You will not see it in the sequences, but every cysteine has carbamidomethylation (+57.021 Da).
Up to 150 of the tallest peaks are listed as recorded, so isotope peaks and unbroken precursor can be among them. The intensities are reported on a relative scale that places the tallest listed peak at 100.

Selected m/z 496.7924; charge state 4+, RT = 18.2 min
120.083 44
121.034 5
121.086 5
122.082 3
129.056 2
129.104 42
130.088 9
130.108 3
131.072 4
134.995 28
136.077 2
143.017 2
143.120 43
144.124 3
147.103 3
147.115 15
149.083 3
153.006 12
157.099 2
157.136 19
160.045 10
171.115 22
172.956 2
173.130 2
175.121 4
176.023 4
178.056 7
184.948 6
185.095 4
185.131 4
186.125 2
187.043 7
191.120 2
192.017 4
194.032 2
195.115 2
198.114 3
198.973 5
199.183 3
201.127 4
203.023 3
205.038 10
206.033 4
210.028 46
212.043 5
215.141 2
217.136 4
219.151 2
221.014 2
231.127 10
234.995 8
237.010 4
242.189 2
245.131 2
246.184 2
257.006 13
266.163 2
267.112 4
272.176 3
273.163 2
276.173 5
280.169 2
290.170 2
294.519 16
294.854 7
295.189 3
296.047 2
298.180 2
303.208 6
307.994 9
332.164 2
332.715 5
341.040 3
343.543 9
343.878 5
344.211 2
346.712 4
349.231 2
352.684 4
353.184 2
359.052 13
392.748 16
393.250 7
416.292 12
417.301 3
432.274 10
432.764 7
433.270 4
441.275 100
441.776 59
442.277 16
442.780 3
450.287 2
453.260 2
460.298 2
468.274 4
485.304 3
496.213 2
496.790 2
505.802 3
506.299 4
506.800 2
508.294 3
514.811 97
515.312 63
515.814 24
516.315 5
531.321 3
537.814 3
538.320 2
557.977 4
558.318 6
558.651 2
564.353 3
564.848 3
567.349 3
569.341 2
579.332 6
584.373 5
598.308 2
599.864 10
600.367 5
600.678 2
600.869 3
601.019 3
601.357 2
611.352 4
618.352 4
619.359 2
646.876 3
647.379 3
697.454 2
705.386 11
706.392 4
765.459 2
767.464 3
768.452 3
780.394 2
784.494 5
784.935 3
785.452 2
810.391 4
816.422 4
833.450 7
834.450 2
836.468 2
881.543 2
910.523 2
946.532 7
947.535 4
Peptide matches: {"ALKHELAFKLQSSDLGVK": "90%"}
PTMs: none
Elemental formula: C90H150N24O26
Calculated monoisotopic mass: 1983.1153 Da
Precursor mass error: +12.7 ppm
Matched intensity: 23%
Backbone bonds with an ion: 16 of 17
Protein match: Protein RUFY3 (Rufy3, Q9D394)
Protein's organism: Mus musculus
Precursor neutral mass: 1983.140 Da
Ion assignments: Imm-F at 120.083 | Imm-F 13C at 121.086 | y1-H2O at 129.104 | y1-NH3 at 130.088 | y1-H2O 13C at 130.108 | y1 at 147.115 | a2 at 157.136 | b2 at 185.131 | b4-NH3++ at 217.136 | y2 at 246.184 | y5++ at 266.163 | b5++ at 290.170 | y3 at 303.208 | b6++ at 346.712 | y4 at 416.292 | b4-H2O at 432.274 | b4 at 450.287 | int LAFK at 460.298 | p++++ at 496.790 | int LKHE at 508.294 | y5 at 531.321 | y10++ at 537.814 | y10++ 13C at 538.320 | y15+++ at 557.977 | b10-H2O++ at 567.349 | b5 at 579.332 | y16+++ at 600.678 | y11++ at 611.352 | y6 at 618.352 | y6 13C at 619.359 | y12++ at 646.876 | y12++ 13C at 647.379 | y7 at 705.386 | y7 13C at 706.392 | b14++ at 784.935 | y8-NH3 at 816.422 | y8 at 833.450 | y8 13C at 834.450 | y15++ at 836.468 | b8 at 910.523 | y9 at 946.532 | y9 13C at 947.535

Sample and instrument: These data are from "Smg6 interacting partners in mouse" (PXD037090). Sample from Mus musculus. Experimental condition: material: testis lysate; treatment: immunoprecipitation with anti-SMG7. Digested with trypsin. Instrument: LTQ Orbitrap Elite, HCD.